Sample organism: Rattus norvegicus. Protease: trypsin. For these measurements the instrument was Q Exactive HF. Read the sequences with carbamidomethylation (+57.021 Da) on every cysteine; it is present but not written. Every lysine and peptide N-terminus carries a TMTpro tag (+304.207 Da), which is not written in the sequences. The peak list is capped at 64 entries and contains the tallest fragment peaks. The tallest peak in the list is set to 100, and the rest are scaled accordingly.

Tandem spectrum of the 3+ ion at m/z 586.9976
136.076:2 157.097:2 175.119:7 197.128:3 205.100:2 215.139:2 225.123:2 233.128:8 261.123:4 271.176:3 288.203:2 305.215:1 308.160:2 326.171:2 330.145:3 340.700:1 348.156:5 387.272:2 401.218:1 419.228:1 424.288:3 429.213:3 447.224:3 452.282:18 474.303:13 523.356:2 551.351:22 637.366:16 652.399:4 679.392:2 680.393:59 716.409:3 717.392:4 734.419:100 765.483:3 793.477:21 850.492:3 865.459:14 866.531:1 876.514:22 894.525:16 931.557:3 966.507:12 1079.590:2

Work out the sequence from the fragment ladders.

The precursor has m/z 586.9976 and charge 3+, which gives a neutral mass of 1757.971 Da.

y series, read from the C-terminus, starting from water plus a proton (19.018):
y1 175.119: +156.101 = R
y2 288.203: +113.084 = L/I
y3 387.272: +99.069 = V
y4 474.303: +87.031 = S
y5 637.366: +163.063 = Y
y6 734.419: +97.053 = P
y7 865.459: +131.040 = M
y8 966.507: +101.048 = T
y9 1079.590: +113.083 = L/I
The whole peptide (MH+) lies 679.39 above the last y ion, matching a gap (residues unknown)

Take a proton (1.007) as the start and read the b series from the N-terminus:
b1 452.282: +451.275 = F with the terminal +304.21
b2 551.351: +99.069 = V
b3 680.393: +129.042 = E
b4 793.477: +113.084 = L/I
b5 894.525: +101.048 = T

Peptide: FVELTMPYSVIR | calculated mass: 1757.971 Da. Telling L from I takes more than these masses.

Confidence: almost certain
Ions assigned: 136.08 is imm. Y; 175.12 is y(1); 197.13 is int(LT-18); 215.14 is int(LT); 233.13 is int(PY-28); 261.12 is int(PY); 271.18 is y(2)-17; 288.20 is y(2); 305.22 is cleaved tag; 330.15 is int(PYS-18); 348.16 is int(PYS); 387.27 is y(3); 424.29 is a(1); 447.22 is int(PYSV); 452.28 is b(1); 474.30 is y(4); 523.36 is a(2); 551.35 is b(2); 637.37 is y(5); 652.40 is a(3); 680.39 is b(3); 716.41 is y(6)-18; 717.39 is y(6)-17; 734.42 is y(6); 765.48 is a(4); 793.48 is b(4); 865.46 is y(7); 866.53 is a(5); 876.51 is b(5)-18; 894.53 is b(5); 966.51 is y(8); 1079.59 is y(9)